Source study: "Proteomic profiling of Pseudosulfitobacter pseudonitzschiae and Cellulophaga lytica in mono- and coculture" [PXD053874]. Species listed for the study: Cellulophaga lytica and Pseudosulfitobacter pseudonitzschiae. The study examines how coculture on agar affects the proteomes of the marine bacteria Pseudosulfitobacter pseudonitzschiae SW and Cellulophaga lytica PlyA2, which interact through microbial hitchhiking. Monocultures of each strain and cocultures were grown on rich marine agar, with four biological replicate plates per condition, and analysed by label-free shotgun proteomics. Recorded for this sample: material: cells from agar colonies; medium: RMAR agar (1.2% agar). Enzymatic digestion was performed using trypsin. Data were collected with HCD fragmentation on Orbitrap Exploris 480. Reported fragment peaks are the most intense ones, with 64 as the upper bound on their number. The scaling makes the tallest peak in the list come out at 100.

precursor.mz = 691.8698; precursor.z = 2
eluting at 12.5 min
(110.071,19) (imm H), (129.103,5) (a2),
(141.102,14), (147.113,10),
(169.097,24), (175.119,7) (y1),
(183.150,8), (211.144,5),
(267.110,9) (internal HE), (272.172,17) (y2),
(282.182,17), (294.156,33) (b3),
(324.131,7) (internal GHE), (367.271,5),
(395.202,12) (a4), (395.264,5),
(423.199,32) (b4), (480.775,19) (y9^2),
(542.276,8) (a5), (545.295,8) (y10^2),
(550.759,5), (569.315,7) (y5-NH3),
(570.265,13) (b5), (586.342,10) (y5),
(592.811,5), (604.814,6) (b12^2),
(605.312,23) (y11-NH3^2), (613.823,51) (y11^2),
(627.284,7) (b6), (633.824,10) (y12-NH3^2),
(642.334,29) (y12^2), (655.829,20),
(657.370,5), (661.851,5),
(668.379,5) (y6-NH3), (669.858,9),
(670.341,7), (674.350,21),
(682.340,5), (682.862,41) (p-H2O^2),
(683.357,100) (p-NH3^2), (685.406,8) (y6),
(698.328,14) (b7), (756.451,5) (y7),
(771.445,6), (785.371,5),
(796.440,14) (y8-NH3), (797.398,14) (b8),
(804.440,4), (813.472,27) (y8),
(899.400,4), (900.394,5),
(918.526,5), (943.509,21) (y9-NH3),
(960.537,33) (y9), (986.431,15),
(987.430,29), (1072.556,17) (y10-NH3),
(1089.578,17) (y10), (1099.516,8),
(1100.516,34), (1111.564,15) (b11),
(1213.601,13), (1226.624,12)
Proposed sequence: VGHEFGAVTGRPR
Probability: 0.99
PTMs: none | Elemental formula: C60H95N21O17 | Mass error: +2.6 ppm | Explained intensity: 68% | Source protein: Adenylosuccinate synthetase (purA, F0RH76) | Location: 293-305 | Protein's organism: Cellulophaga lytica | Neutral mass: 1381.725 Da | Residues the ladder does not order: T9-R11